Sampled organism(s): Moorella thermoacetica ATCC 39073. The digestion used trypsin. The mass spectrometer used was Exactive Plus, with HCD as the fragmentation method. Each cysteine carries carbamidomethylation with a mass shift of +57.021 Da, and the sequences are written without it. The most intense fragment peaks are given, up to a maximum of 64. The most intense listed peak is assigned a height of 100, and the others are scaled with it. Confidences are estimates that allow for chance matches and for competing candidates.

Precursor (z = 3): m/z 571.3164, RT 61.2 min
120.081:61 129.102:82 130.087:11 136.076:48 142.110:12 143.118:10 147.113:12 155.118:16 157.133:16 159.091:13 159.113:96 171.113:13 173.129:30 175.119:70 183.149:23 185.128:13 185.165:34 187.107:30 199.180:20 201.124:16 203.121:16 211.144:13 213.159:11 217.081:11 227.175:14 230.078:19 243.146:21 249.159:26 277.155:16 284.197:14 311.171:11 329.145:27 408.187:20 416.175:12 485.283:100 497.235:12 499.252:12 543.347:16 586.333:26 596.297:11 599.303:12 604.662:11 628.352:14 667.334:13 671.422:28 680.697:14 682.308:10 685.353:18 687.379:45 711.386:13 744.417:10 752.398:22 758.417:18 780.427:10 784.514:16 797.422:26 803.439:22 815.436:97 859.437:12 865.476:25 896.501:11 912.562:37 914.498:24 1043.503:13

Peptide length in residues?
The peptide is 18 residues long.

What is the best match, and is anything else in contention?
SVNDVVALVGATTPAAAR
Reliability: 99%
Other candidates: n/a

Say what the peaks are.
int VA-CO 143.118, int AL-CO 157.133, a2+ 159.113, int VA 171.113, y1+ 175.119, int AL 185.128, int LV-CO 185.165, b2+ 187.107, int LV 213.159, int ND 230.078, y5++ 243.146, int VAL 284.197, int PAAA 311.171, int VND 329.145, b4+ 416.175, y5+ 485.283, b5-H2O+ 497.235, y6+ 586.333, b6-H2O+ 596.297, b7-H2O+ 667.334, b7+ 685.353, y7+ 687.379, y8+ 758.417, b8-H2O+ 780.427, y9-H2O+ 797.422, y9+ 815.436, y10-H2O+ 896.501, y10+ 914.498

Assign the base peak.
m/z 485.283 is y5+: the last 5 residues (PAAAR), charge 1+.

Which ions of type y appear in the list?
y1, y5, y6, y7, y8, y9 and y10.